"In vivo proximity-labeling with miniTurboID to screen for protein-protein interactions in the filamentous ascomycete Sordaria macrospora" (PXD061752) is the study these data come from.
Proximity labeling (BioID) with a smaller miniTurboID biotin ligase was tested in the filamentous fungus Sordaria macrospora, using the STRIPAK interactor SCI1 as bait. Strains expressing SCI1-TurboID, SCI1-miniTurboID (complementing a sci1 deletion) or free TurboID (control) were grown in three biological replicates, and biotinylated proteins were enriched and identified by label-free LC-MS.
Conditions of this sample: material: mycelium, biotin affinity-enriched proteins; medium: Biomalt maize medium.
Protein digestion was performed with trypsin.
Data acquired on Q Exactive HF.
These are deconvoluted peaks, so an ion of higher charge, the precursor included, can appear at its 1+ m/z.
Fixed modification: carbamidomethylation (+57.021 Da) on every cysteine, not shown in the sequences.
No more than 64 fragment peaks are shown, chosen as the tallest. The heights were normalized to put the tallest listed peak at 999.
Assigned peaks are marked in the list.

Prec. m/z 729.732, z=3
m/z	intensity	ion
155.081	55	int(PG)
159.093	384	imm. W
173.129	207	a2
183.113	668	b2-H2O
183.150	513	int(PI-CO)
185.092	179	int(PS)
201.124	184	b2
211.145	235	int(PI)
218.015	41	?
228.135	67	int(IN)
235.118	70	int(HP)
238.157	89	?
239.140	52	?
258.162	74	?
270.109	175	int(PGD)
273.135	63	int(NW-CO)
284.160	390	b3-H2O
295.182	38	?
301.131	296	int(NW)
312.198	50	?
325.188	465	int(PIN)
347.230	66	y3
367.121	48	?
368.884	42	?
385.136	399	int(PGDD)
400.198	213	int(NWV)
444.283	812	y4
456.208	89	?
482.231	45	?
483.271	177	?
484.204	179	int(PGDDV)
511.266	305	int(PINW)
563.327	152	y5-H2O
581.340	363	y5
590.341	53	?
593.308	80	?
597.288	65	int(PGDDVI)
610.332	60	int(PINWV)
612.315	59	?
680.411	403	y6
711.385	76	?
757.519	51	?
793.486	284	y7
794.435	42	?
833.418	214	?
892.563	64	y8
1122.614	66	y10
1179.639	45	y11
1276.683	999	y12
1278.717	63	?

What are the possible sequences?
VTTPINWVPGDDVIVHPSIK
P(correct): 99%

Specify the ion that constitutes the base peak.
The ion observed at m/z 1276.683 is y12. It represents the last 12 residues (PGDDVIVHPSIK), charge 1+.

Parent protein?
Thioredoxin domain-containing protein (SMACR_07435, A0A8S8ZLW2), residues 179 to 198.